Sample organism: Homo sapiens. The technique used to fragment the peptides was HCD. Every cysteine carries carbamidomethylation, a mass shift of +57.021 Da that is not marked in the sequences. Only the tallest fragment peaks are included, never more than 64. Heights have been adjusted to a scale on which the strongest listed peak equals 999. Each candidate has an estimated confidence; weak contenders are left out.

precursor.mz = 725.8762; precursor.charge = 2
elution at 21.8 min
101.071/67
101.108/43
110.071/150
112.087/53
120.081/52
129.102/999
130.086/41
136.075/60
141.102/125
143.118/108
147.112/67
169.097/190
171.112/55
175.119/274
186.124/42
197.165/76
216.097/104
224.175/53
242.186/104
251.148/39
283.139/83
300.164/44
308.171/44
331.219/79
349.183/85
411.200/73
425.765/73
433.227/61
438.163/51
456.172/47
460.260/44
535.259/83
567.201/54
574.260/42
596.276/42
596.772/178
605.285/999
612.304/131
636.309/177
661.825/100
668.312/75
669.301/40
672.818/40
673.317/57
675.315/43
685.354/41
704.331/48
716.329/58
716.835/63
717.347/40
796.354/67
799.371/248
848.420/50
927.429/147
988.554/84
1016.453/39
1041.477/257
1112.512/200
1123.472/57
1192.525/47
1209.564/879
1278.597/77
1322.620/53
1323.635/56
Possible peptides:
* KLPANQYTWSSR (0.99)
Formula: C65H99N19O19; Calculated monoisotopic mass: 1449.7365 Da; Mass error: +1.0 ppm; Bonds covered: 10 of 11; Taxon: Homo sapiens; Observed mass: 1449.738 Da
Ions assigned: immonium Q at 101.071; a1 at 101.108; immonium R-NH3 at 112.087; immonium Y at 136.075; internal PA-CO at 141.102; internal PA at 169.097; y1 at 175.119; b2-H2O at 224.175; b2 at 242.186; internal PAN at 283.139; y3 at 349.183; internal PANQ at 411.200; y4 at 535.259; internal PANQY at 574.260; y10-H2O²⁺ at 596.276; y10-NH3²⁺ at 596.772; y10²⁺ at 605.285; y5 at 636.309; y11²⁺ at 661.825; y6 at 799.371; y7 at 927.429; y8 at 1041.477; y9 at 1112.512; y10 at 1209.564